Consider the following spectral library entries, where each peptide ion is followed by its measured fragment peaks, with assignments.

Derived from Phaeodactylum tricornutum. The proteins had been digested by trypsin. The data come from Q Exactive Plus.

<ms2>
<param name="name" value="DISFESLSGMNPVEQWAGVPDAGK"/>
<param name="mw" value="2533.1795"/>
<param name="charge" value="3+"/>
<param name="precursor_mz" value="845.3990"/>
<Mz>175.118 183.111 183.148 185.091 186.123 187.106 187.143 197.127 199.142 199.180 201.122 204.133 207.112 211.143 213.086 215.138 229.117 235.106 240.132 242.149 244.128 245.075 254.146 275.171 283.141 284.120 285.154 298.139 316.148 325.188 326.170 346.138 364.150 445.207 454.226 469.239 487.249 489.268 546.236 586.320 592.261 643.340 705.356 714.371 747.398 753.882 819.457 843.379 850.429 856.375 900.454 901.442 969.460 976.515 1003.589 1004.595 1011.476 1028.513 1029.502 1075.620 1157.552 1162.601 1176.680 1311.732</Mz>
<int>21 4 10 5 11 4 4 15 4 4 44 12 7 16 7 7 16 14 4 4 6 5 4 22 3 4 6 13 12 4 12 5 4 5 12 6 100 4 4 4 4 26 5 31 11 46 4 4 4 7 15 6 6 5 4 5 4 4 4 4 11 10 5 5</int>
<ion>"" "" "" "internal PD-CO" "y2-H2O" "y2-NH3" "" "internal PV" "" "" "a2" "y2" "internal SF-CO" "" "internal PD" "" "b2" "internal SF" "" "" "y5(2+)" "" "" "y3" "" "" "" "b3-H2O" "b3" "internal AGVP" "internal PVE" "internal SFE-H2O" "internal SFE" "b4-H2O" "internal PVEQ" "y5-H2O" "y5" "" "" "y6" "b5" "y7" "" "y8" "" "" "" "" "" "" "y9" "" "" "" "" "" "y10-NH3" "y10" "" "" "y11" "" "" ""</ion>
</ms2>
Est. probability: 0.99

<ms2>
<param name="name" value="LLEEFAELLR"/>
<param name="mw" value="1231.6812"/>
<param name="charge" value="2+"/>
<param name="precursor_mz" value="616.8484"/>
<Mz>86.097 87.055 101.071 102.055 110.071 120.080 129.102 130.086 136.075 143.117 147.112 158.092 159.091 169.133 173.128 175.118 185.164 191.117 197.128 199.179 201.087 201.123 211.143 215.138 219.112 221.128 227.174 228.133 229.118 231.096 233.164 241.081 243.132 244.130 259.090 271.175 287.136 288.201 348.153 356.216 358.174 372.177 388.149 401.285 406.159 459.185 487.216 530.328 601.363 748.431 859.463 877.474 988.505 1006.515 1119.599</Mz>
<int>100 1 4 7 2 22 7 2 8 2 3 3 4 1 8 20 2 1 3 58 2 5 1 6 2 3 26 1 1 2 1 3 8 1 5 1 1 4 3 2 1 4 3 9 2 3 3 10 17 24 3 25 6 45 6</int>
<ion>"imm(L/I)" "" "" "imm(E)" "" "imm(F)" "" "" "" "" "" "y1-NH3" "" "" "" "y1" "" "internal FA-CO" "" "a2" "internal AE" "" "" "internal LE-CO" "internal FA" "" "b2" "" "" "internal EE-CO" "" "internal EE-H2O" "internal LE" "" "internal EE" "y2-NH3" "" "y2" "internal EFA" "b3" "" "internal LEE" "internal EEF-H2O" "y3" "internal EEF" "" "" "y4" "y5" "y6" "y7-H2O" "y7" "y8-H2O" "y8" "y9"</ion>
</ms2>
Est. probability: 0.99

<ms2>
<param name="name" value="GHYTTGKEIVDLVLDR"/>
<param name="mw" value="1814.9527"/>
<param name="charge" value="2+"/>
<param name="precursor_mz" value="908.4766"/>
<Mz>129.102 136.075 143.117 147.112 167.092 171.111 173.127 175.118 178.061 185.127 195.087 201.123 267.147 295.143 313.114 314.206 352.163 358.148 403.227 441.184 459.199 524.222 551.280 586.320 615.380 682.334 687.347 730.406 739.353 744.372 745.364 786.419 791.363 795.394 811.441 829.474 843.439 862.441 867.452 890.434 890.959 899.468 942.558 947.454 958.467 1057.534 1071.601 1082.525 1110.519 1170.623 1192.613 1195.614 1199.697 1201.587 1223.606 1256.716 1280.634 1337.644 1357.764 1458.804 1500.731 1525.714 1553.729 1621.871</Mz>
<int>25 49 9 10 20 8 24 51 17 9 100 23 11 12 9 8 20 52 8 8 15 8 8 9 42 13 21 11 8 21 11 12 11 9 21 14 14 12 9 18 16 16 14 28 49 51 31 13 25 11 18 12 12 7 12 37 9 9 31 44 9 8 14 22</int>
<ion>"" "imm(Y)" "" "" "a2" "" "" "y1" "" "" "b2" "" "" "" "" "" "" "b3" "y3" "b4-H2O" "b4" "" "" "" "y5" "" "" "y6" "" "" "b7" "" "" "" "y14(2+)" "y7" "" "" "" "" "" "p-H2O(2+)" "y8" "" "" "" "y9" "" "" "" "" "" "y10" "b11" "" "y11" "" "" "y12" "y13" "" "" "" "y14"</ion>
</ms2>
Est. probability: 0.90